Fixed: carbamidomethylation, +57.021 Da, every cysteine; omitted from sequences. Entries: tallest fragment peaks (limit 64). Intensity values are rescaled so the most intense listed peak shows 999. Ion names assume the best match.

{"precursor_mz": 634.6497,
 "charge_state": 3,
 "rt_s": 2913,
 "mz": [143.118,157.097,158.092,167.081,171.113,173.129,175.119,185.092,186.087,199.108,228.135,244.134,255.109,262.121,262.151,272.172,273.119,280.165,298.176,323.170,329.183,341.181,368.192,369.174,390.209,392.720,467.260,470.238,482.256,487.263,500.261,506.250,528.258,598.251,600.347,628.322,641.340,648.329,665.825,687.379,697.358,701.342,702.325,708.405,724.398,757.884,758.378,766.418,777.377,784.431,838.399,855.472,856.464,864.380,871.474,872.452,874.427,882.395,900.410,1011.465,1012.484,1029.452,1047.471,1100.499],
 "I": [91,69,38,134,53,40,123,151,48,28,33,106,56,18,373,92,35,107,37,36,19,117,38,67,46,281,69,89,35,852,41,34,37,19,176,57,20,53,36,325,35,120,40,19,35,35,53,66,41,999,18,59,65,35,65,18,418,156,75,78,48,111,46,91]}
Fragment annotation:
* 143.12 = a2
* 157.10 = int GV
* 158.09 = y1-NH3
* 167.08 = int PS-H2O
* 171.11 = b2
* 175.12 = y1
* 185.09 = int PS
* 199.11 = int PT
* 228.14 = b3
* 244.13 = y4++
* 262.12 = int GGF
* 280.17 = int PSL-H2O
* 298.18 = int PSL
* 329.18 = b4
* 368.19 = b5-H2O
* 390.21 = y3
* 392.72 = y7++
* 467.26 = b6-H2O
* 470.24 = y4-NH3
* 487.26 = y4
* 600.35 = y5
* 687.38 = y6
* 766.42 = y7-H2O
* 784.43 = y7
* 855.47 = y8
* 882.40 = b11-H2O
* 900.41 = b11
* 1047.47 = b12
* 1100.50 = b13-H2O
Best match: GLGTGVGDEGGFAPSLPTNR
Reliability: high
Calculated monoisotopic mass: 1900.9279 Da
Backbone bonds with an ion: 11 of 19
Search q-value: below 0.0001
Likely co-fragmented peptide: QGSLLATAFHPELTGDSR, charge 3, m/z 633.99; its peaks: b2 186.09, y2 262.15, b3 273.12, y6 648.33, y7 777.38, y8 874.43

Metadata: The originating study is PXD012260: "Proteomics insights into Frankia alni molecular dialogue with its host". The sample originates from Frankia alni ACN14a. The sample: strain: ACN14a. The sample was digested using trypsin. These spectra were measured on Q Exactive.